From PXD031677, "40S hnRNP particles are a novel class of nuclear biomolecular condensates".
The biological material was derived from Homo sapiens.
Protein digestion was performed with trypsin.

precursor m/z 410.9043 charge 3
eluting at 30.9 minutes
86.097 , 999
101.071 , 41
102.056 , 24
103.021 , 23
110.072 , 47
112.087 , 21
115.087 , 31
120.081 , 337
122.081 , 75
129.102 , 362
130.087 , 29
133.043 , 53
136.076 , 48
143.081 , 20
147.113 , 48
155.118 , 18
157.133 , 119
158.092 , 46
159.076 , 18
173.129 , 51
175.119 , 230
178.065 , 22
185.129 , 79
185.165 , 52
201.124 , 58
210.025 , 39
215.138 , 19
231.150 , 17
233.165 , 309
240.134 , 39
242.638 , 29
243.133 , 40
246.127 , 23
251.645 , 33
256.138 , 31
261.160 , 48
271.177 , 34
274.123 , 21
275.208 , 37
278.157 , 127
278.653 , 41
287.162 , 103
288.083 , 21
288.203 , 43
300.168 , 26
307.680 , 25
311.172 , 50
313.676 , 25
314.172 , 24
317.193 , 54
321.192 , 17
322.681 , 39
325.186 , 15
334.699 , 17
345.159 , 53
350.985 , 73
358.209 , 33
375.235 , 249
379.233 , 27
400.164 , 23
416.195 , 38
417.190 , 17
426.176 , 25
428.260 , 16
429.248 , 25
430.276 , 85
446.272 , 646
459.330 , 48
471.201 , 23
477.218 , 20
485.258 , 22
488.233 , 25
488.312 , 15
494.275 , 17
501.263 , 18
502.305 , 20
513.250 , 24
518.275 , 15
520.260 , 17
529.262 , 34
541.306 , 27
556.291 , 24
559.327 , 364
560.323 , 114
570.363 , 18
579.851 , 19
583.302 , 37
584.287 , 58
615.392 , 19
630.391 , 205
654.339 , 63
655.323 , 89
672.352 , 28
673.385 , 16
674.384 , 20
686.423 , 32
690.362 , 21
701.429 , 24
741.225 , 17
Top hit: QKC[+57.0215]LAALASLR (prob. 99%)
Mods: carbamidomethylation on C3
Elemental formula: C52H95N17O15S
Monoisotopic mass: 1229.6914 Da
Share of listed intensity explained: 56%
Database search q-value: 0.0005
Protein's organism: Homo sapiens
Residues whose order the peaks leave open: Q1-C3
Fragment annotation:
86.097  immonium L/I
101.071  a1
112.087  immonium R-NH3
115.087  internal AA-CO
120.081  b2-H2O++
133.043  immonium C(cam)
143.081  internal AA
157.133  internal LA-CO
158.092  y1-NH3
159.076  internal AS
173.129  internal SL-CO
175.119  y1
185.129  internal LA
201.124  internal SL
240.134  b2-NH3
246.127  internal C[+57.0215]L-CO
271.177  y2-NH3
274.123  internal C[+57.0215]L
288.203  y2
345.159  internal C[+57.0215]LA
358.209  y3-NH3
375.235  y3
400.164  b3-NH3
416.195  internal C[+57.0215]LAA
417.190  b3
428.260  y4-H2O
429.248  y4-NH3
446.272  y4
513.250  b4-NH3
583.302  b5-H2O
584.287  b5-NH3
630.391  y6
654.339  b6-H2O
655.323  b6-NH3
672.352  b6
701.429  y7